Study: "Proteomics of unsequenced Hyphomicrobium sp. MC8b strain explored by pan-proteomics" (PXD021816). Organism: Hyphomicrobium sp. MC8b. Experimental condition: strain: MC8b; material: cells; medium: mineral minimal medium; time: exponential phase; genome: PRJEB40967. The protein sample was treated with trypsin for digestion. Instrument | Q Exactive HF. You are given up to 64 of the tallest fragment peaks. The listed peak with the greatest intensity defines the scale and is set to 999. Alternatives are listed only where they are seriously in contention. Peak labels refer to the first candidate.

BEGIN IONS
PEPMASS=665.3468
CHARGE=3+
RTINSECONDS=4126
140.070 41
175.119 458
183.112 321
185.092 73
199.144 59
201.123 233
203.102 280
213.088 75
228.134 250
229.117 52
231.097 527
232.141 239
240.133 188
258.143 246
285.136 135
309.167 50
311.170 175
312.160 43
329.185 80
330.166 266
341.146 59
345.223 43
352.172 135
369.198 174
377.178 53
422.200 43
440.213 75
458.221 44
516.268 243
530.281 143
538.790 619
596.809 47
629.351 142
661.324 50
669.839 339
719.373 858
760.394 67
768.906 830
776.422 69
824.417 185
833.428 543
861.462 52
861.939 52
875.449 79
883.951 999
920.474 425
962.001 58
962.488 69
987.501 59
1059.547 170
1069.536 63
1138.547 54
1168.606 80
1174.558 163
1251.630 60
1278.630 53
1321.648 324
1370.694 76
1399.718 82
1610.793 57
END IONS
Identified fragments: none
Interpretation: unidentified